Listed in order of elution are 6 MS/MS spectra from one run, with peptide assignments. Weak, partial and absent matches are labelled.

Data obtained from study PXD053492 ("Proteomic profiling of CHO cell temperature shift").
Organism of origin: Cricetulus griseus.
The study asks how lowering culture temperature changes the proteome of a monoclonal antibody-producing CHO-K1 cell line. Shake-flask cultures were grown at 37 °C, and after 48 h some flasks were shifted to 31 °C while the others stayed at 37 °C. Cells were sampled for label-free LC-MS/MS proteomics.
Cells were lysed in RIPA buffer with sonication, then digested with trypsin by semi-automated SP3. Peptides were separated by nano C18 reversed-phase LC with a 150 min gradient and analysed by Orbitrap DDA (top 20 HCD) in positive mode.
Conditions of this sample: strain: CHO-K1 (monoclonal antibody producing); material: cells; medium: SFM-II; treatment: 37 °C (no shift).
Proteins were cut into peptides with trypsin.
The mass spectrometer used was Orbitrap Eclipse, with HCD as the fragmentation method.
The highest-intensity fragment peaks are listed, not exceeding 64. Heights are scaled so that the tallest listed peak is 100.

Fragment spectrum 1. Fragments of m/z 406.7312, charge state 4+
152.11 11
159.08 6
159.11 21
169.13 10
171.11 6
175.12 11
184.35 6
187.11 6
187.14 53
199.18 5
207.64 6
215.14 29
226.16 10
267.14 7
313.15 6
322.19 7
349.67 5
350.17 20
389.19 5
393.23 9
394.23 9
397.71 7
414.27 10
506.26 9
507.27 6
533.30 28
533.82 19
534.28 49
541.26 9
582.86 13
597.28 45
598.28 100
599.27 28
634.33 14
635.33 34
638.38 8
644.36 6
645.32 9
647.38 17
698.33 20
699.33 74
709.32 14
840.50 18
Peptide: SGSVEVPKPNKSPGIK
Confidence in the match: very likely, 90%
Calculated mass: 1622.8992 Da
Precursor neutral mass: 1622.896 Da
Fragment matches:
* 159.11 = y3++
* 414.27 = y4+
* 207.64 = y4++
* 840.50 = y8+
* 582.86 = y11++
* 647.38 = y12++
* 638.38 = y12-H2O++
* 313.15 = b4-H2O+
* 541.26 = b6-H2O+

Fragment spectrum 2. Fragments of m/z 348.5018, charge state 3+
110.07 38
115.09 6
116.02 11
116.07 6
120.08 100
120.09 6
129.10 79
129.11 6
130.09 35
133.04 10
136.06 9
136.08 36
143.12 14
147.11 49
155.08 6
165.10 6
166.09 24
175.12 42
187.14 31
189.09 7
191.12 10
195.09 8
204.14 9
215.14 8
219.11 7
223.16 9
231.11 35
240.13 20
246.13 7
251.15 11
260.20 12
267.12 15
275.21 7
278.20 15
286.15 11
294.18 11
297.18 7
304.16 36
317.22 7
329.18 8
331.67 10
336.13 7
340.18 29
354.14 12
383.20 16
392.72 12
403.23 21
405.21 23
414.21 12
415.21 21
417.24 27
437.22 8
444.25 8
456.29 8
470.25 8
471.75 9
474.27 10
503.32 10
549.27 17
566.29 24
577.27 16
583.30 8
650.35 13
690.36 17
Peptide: DTHIC[Carbamidomethyl]LER
Confidence in the match: near certain, 99%
Calculated mass: 1042.4866 Da
Precursor neutral mass: 1042.484 Da
Fragment matches:
* 175.12 = y1+
* 304.16 = y2+
* 417.24 = y3+
* 577.27 = y4+
* 690.36 = y5+
* 414.21 = y6++
* 354.14 = b3+
* 286.15 = y2-H2O+
* 405.21 = y6-H2O++
* 336.13 = b3-H2O+
* 189.09 = a2+
* 110.07 = Imm-H
* 129.11 = Imm-R
* 133.04 = Imm-C(cam)

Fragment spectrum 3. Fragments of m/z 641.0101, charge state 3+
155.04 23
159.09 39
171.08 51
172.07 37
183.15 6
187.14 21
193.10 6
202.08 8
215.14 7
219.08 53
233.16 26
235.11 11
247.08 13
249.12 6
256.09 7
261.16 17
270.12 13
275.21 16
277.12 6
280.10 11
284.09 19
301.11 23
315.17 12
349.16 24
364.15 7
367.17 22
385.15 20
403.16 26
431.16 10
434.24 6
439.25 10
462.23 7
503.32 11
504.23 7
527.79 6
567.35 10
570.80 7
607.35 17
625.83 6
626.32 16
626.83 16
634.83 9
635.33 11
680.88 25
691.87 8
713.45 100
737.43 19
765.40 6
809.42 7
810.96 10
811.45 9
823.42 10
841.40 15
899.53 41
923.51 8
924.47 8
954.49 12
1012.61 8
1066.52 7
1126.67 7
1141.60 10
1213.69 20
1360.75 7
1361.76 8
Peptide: GNEFLFSNLWPLLDKK
Confidence in the match: near certain, 99%
Calculated mass: 1920.0145 Da
Precursor neutral mass: 1920.008 Da
Fragment matches:
* 275.21 = y2+
* 503.32 = y4+
* 713.45 = y6+
* 899.53 = y7+
* 1012.61 = y8+
* 1126.67 = y9+
* 1213.69 = y10+
* 607.35 = y10++
* 1360.75 = y11+
* 680.88 = y11++
* 737.43 = y12++
* 810.96 = y13++
* 172.07 = b2+
* 301.11 = b3+
* 923.51 = y15-H2O++
* 155.04 = b2-NH3+
* 284.09 = b3-NH3+
* 431.16 = b4-NH3+
* 635.33 = prec-NH3+++
* 202.08 = internal SN
* 233.16 = internal FL-CO
* 249.12 = internal EF-CO
* 261.16 = internal FL
* 277.12 = internal EF
* 315.17 = internal SNL
* 439.25 = internal PLLD
* 462.23 = internal LFSN
* 567.35 = internal PLLDK
* 159.09 = Imm-W
* 1361.76 = y11+ isotope

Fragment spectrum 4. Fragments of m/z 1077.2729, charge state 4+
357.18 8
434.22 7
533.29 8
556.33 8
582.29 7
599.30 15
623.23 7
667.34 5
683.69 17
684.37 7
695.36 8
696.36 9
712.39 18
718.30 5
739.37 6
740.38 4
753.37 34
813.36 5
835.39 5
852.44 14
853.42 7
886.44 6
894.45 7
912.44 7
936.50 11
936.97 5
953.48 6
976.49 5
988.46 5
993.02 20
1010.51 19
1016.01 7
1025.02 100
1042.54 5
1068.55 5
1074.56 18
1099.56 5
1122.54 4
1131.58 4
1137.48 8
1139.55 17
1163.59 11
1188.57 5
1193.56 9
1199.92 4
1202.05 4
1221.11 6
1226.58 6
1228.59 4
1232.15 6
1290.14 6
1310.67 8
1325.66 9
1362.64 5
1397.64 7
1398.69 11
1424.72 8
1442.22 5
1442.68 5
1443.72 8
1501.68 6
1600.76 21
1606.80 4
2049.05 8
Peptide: IEIENIPC[Carbamidomethyl]EFVQNFDPHYPIILGGLGNSEGTVGYVQMR
Confidence in the match: very likely, 90%
Calculated mass: 4305.0875 Da
Precursor neutral mass: 4305.062 Da
Fragment matches:
* 434.22 = y3+
* 533.29 = y4+
* 696.36 = y5+
* 753.37 = y6+
* 852.44 = y7+
* 953.48 = y8+
* 1010.51 = y9+
* 1139.55 = y10+
* 1226.58 = y11+
* 1397.64 = y13+
* 599.30 = b5+
* 712.39 = b6+
* 1228.59 = b20++
* 1398.69 = b24++
* 1122.54 = y10-NH3+
* 1221.11 = y23-NH3++
* 582.29 = b5-NH3+
* 695.36 = b6-NH3+
* 357.18 = internal IEN

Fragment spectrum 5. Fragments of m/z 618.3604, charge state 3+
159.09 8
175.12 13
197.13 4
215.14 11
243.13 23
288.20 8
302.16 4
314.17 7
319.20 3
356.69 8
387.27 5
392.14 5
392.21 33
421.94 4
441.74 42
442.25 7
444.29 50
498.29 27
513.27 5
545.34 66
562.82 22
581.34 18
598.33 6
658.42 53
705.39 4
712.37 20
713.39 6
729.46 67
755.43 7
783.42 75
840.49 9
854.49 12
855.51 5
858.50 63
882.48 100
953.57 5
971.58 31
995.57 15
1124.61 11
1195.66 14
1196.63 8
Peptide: ERPVVMAVLEALTGVLR
Confidence in the match: near certain, 99%
Calculated mass: 1852.0604 Da
Precursor neutral mass: 1852.059 Da
Fragment matches:
* 175.12 = y1+
* 288.20 = y2+
* 387.27 = y3+
* 444.29 = y4+
* 545.34 = y5+
* 658.42 = y6+
* 729.46 = y7+
* 858.50 = y8+
* 971.58 = y9+
* 581.34 = b5+
* 712.37 = b6+
* 356.69 = b6++
* 783.42 = b7+
* 392.21 = b7++
* 882.48 = b8+
* 441.74 = b8++
* 995.57 = b9+
* 498.29 = b9++
* 1124.61 = b10+
* 562.82 = b10++
* 1195.66 = b11+
* 598.33 = b11++
* 705.39 = b13++
* 840.49 = y8-H2O+
* 953.57 = y9-H2O+
* 755.43 = a7+
* 854.49 = a8+
* 197.13 = internal PV
* 215.14 = internal LT
* 243.13 = internal LE

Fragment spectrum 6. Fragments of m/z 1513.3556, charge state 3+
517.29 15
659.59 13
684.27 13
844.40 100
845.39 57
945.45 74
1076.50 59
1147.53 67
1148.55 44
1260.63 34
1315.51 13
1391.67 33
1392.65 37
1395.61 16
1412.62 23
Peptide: EYNNYSWQDLVASGVVEYIDTLEEETVMLAMTPDDLQEK
Confidence in the match: toss-up, 60%
Precursor neutral mass: 4537.045 Da
Fragment matches:
* 517.29 = y4+
* 844.40 = y7+
* 945.45 = y8+
* 1076.50 = y9+
* 1147.53 = y10+
* 1260.63 = y11+
* 1391.67 = y12+
* 684.27 = b5+
* 1412.62 = b11+
* 1395.61 = b11-NH3+